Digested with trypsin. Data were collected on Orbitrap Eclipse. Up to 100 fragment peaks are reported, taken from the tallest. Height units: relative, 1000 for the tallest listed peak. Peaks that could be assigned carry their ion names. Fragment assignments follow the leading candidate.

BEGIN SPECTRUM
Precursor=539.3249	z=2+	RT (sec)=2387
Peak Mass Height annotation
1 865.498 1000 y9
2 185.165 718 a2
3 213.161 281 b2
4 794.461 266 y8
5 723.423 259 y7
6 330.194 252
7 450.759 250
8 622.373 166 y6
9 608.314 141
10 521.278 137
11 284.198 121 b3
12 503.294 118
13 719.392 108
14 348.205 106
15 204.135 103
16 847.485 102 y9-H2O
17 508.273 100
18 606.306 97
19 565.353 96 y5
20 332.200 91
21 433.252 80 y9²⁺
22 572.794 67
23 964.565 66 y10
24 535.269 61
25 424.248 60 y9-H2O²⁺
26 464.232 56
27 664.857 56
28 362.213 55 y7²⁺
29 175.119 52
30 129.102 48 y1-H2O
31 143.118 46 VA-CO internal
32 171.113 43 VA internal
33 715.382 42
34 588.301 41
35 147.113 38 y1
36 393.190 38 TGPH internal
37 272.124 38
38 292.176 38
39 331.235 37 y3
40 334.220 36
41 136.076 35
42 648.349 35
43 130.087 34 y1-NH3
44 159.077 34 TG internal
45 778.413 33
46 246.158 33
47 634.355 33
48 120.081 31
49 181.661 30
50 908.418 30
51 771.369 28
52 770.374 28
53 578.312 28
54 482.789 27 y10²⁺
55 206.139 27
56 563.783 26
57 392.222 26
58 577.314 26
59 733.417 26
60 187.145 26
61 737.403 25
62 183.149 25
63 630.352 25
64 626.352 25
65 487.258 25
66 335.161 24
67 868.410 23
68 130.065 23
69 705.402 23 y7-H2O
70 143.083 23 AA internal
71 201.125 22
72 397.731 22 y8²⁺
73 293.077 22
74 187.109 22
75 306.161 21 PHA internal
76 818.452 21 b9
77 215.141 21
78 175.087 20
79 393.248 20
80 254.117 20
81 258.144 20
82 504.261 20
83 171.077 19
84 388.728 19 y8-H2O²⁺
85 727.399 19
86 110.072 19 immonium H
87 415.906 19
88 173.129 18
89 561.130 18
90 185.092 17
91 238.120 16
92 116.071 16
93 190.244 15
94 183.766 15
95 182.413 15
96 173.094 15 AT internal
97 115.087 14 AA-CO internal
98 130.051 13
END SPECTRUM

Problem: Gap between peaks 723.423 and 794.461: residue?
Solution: Difference 71.038, in line with alanine (A) (residue mass 71.037).

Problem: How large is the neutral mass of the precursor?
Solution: 1076.635 Da [(m/z − 1.00728) × 2].

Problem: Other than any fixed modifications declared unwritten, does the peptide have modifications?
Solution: None to report.

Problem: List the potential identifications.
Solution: LVAATGPHALK
Confidence: almost certain
Other candidates: none